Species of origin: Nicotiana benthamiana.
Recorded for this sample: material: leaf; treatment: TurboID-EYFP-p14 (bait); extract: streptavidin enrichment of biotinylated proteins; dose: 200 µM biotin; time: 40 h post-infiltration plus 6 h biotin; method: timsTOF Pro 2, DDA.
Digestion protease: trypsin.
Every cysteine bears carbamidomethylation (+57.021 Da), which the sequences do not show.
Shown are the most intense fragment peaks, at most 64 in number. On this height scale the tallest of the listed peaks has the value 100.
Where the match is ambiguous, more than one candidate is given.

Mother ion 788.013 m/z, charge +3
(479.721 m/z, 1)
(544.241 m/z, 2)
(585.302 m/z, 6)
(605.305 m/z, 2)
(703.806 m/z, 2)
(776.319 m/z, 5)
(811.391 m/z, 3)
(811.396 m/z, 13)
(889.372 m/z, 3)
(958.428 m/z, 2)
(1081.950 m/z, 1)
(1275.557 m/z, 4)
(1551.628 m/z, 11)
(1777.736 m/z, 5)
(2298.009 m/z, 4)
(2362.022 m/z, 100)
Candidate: LSTRM[+15.9949]PEEEDAEM[+15.9949]PEPSPER
Est. probability: 90%
Theoretical neutral mass: 2361.0101 Da | Explained intensity: 94% | Backbone bonds with an ion: 5 of 19 | Stretches of unproven order: L1-M5, P6-A11, P14-E15, P16-R20
Labelled peaks: 585.302: y5; 811.396: y7; 958.428: y8; 479.721: y8++; 544.241: y9++; 605.305: b5; 1275.557: b11; 1551.628: b13; 776.319: b13++; 1777.736: b15; 889.372: b15++; 2362.022: precursor